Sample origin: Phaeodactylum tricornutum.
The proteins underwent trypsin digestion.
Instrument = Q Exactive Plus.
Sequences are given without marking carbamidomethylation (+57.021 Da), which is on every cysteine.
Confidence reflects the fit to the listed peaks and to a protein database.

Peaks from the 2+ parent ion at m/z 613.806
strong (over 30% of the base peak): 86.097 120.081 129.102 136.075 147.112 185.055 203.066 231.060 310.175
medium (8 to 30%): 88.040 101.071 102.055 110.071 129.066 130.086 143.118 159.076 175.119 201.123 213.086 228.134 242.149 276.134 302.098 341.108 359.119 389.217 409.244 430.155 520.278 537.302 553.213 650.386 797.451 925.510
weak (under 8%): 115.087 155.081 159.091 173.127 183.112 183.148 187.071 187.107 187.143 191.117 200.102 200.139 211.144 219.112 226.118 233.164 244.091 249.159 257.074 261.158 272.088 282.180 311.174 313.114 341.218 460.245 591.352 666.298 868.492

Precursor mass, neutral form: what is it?
Subtract 1.00728 from the m/z and multiply the result by 2: 1225.597 Da.

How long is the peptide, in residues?
The peptide is 11 residues long.

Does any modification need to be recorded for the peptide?
No.

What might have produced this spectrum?
#1 DDAGAFLQVYK, 99%

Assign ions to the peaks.
147.112 [y1 +K] | 310.175 [y2 +Y] | 409.244 [y3 +V] | 537.302 [y4 +Q] | 650.386 [y5 +L] | 797.451 [y6 +F] | 868.492 [y7 +A] | 925.510 [y8 +G] | 231.060 [b2 +DD] | 302.098 [b3 +A] | 359.119 [b4 +G] | 430.155 [b5 +A] | 129.102 [y1-18] | 130.086 [y1-17] | 520.278 [y4-17] | 341.108 [b4-18] | 88.040 [a1] | 203.066 [a2] | 129.066 [int(AG)] | 159.076 [int(DA-28)] | 187.071 [int(DA)] | 191.117 [int(AF-28)] | 200.102 [int(AGA)] | 200.139 [int(QV-28)] | 219.112 [int(AF)] | 228.134 [int(QV)] | 233.164 [int(FL-28)] | 242.149 [int(LQ)] | 244.091 [int(DAG)] | 261.158 [int(FL)] | 276.134 [int(GAF)] | 341.218 [int(LQV)] | 389.217 [int(FLQ)] | 86.097 [immonium L/I] | 101.071 [immonium Q] | 120.081 [immonium F] | 136.075 [immonium Y]

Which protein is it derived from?
pyruvate, phosphate dikinase (PTTT1_LOCUS15500, A0A8J9X186), residues 679 to 689.

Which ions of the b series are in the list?
b2, b3, b4 and b5.

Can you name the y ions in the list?
y1, y2, y3, y4, y5, y6, y7 and y8.

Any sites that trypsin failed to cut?
Count: 0.